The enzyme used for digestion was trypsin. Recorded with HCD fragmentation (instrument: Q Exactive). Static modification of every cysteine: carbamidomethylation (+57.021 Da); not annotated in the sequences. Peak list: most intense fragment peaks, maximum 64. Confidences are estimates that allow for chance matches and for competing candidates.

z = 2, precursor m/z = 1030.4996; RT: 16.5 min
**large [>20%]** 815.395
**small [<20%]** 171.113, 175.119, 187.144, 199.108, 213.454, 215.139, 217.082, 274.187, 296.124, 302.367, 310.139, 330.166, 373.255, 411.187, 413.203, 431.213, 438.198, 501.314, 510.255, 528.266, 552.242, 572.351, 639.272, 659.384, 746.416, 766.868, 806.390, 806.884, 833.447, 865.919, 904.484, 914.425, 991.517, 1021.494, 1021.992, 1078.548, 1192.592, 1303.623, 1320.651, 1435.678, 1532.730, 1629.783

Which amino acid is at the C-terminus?
Arginine, symbol R.

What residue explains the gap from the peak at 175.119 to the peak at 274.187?
gap=99.068; residue=valine (V); residue mass=99.068

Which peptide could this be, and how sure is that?
TIDTPPDQNSSASSSAQVVR
Assignment confidence: near certain
Next best: n/a

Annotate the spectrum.
171.113: internal TP-CO
175.119: y1
187.144: a2
199.108: internal TP
215.139: b2
217.082: internal DT
274.187: y2
310.139: internal PPD
330.166: b3
373.255: y3
411.187: internal DTPP
413.203: b4-H2O
431.213: b4
438.198: internal PPDQ
501.314: y4
510.255: b5-H2O
528.266: b5
552.242: internal PPDQN
572.351: y5
639.272: internal PPDQNS
659.384: y6
746.416: y7
766.868: y15²⁺
806.390: y16-H2O²⁺
806.884: y16-NH3²⁺
815.395: y16²⁺
833.447: y8
865.919: y17²⁺
904.484: y9
914.425: y18-H2O²⁺
991.517: y10
1021.494: parent-H2O²⁺
1021.992: parent-NH3²⁺
1078.548: y11
1192.592: y12
1303.623: y13-NH3
1320.651: y13
1435.678: y14
1532.730: y15
1629.783: y16

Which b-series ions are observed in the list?
b2, b3, b4 and b5.

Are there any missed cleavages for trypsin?
There are none.

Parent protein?
Efflux pump membrane transporter (JBJ86_00030, A0AAN5PCV6), residues 255 to 274 (other genes whose proteins hold it: 2).

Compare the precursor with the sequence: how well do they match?
m/z calculated: 1030.4982. Resulting error: +1.4 ppm.